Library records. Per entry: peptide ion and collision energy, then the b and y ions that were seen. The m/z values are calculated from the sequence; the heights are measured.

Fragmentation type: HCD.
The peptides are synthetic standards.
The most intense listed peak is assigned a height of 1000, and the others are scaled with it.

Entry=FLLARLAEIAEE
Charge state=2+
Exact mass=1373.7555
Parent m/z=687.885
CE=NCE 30
M/Z INTENSITY assignment
148.060 410 y1+
261.160 300 b2+
277.103 200 y2+
348.140 200 y3+
374.244 50 b3+
393.255 20 b7++
457.777 170 b8++
461.224 50 y4+
514.319 70 b9++
601.382 90 b5+
714.466 50 b6+
785.503 220 b7+
914.546 1000 b8+
930.489 60 y8+
1001.526 120 y9+
1027.630 570 b9+
1098.667 630 b10+
1114.610 270 y10+
1227.710 210 b11+
//

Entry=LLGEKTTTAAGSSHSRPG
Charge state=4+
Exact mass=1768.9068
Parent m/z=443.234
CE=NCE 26
M/Z INTENSITY assignment
173.092 180 y2+
227.175 140 b2+
277.146 180 y5++
320.662 60 y6++
329.193 70 y3+
364.178 80 y7++
392.688 220 y8++
416.225 360 y4+
428.207 300 y9++
453.232 330 y14+++
463.726 300 y10++
514.249 210 y11++
515.253 1000 y16+++
552.948 500 y17+++
553.284 670 y5+
564.773 240 y12++
615.297 280 y13++
640.316 150 y6+
679.345 200 y14++
772.377 70 y16++
784.370 250 y8+
855.407 180 y9+
//

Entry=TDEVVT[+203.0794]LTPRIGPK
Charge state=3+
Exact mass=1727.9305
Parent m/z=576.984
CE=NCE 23
M/Z INTENSITY assignment
147.113 20 y1+
217.082 800 b2+
346.124 600 b3+
441.282 20 y8++
445.193 350 b4+
544.261 30 b5+
593.346 530 y9++
642.880 1000 y10++
667.425 150 y6+
692.414 490 y11++
756.935 910 y12++
768.473 30 y7+
814.449 150 y13++
881.557 40 y8+
//